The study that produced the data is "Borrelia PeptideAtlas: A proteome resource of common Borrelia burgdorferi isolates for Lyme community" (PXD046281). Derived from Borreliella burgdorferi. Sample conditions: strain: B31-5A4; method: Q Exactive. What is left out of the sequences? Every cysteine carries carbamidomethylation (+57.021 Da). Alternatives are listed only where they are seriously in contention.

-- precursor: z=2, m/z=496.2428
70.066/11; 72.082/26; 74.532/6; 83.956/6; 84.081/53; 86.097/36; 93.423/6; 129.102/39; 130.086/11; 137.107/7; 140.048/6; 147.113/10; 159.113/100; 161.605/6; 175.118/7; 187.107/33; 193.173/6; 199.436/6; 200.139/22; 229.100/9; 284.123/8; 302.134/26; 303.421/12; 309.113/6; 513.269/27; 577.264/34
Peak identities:
147.11 → y1 +K
577.26 → y5
187.11 → b2 +SV
302.13 → b3 +D
129.10 → y1-H2O
130.09 → y1-NH3
513.27 → y5-CH4SO
284.12 → b3-H2O
159.11 → a2
70.07 → Imm-P
72.08 → Imm-V
84.08 → Imm-K-NH3
86.10 → Imm-L/I
Call: SVDLPGEM[Oxidation]K, almost certain
Elemental formula: C41H70N10O16S
Monoisotopic mass: 990.4692 Da
Mass error: +1.9 ppm
Intensity explained: 80%
Bond coverage: 4 of 8
From protein: Outer surface protein A (ospA, Q09089)
Protein's organism: Borreliella burgdorferi
Order not shown by the fragments: S1-V2, P5-M8